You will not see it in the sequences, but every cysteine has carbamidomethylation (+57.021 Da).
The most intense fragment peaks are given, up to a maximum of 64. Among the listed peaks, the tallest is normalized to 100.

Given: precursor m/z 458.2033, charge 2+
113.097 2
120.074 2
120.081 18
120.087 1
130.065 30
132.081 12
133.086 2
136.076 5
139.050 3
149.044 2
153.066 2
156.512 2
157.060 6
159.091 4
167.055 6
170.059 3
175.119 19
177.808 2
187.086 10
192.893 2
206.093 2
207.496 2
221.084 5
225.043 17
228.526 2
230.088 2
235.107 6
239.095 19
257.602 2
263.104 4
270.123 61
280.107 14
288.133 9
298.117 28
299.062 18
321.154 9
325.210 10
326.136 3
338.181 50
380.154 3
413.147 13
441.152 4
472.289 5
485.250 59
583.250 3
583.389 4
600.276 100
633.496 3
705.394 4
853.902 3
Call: EWDFYR
Estimated probability: 95%
Formula: C44H54N10O12
Explained intensity: 55%
Source protein: Protein ARV1 (ARV1, Q9H2C2)
Protein's organism: Homo sapiens
Order taken from the database: E1-W2
Annotated peaks:
mz,ion
120.081,imm(F)
136.076,imm(Y)
159.091,imm(W)
175.119,y(1)
235.107,int(DF-CO)
263.104,int(DF)
288.133,a(2)
298.117,b(2)-H2O
321.154,y(2)-NH3
338.181,y(2)
413.147,b(3)-H2O
485.250,y(3)
583.250,y(4)-NH3
600.276,y(4)

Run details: Organism: Homo sapiens. Peptides were generated by digestion with trypsin. Peptides were fragmented with HCD.